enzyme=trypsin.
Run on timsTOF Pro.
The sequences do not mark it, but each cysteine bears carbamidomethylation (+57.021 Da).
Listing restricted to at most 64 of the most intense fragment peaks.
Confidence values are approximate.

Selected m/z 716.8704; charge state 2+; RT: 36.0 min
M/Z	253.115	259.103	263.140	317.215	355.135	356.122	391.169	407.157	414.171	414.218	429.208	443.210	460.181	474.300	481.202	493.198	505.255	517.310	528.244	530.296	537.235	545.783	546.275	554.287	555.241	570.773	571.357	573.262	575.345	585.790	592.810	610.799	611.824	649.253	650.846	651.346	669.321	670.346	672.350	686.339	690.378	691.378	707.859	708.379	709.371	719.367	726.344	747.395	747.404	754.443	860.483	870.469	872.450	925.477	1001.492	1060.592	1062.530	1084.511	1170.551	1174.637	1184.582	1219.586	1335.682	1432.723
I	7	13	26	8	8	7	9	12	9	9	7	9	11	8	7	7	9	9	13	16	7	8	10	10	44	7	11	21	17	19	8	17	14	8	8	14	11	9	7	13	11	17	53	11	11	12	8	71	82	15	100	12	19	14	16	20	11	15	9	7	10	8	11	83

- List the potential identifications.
  NGSNSLLGDTSLVR [0.99]

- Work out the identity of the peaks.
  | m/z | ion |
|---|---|
| 474.30 | y4 |
| 575.35 | y5 |
| 690.38 | y6 |
| 747.40 | y7 |
| 860.48 | y8 |
| 1060.59 | y10 |
| 1174.64 | y11 |
| 259.10 | b3 |
| 460.18 | b5 |
| 573.26 | b6 |
| 686.34 | b7 |
| 650.85 | y13-H2O^2 |
| 651.35 | y13-NH3^2 |
| 355.14 | b4-H2O |
| 356.12 | b4-NH3 |
| 669.32 | b7-NH3 |
| 726.34 | b8-NH3 |
| 707.86 | parent-H2O^2 |

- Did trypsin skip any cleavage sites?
  Zero missed sites.

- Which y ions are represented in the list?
  y4, y5, y6, y7, y8, y10 and y11.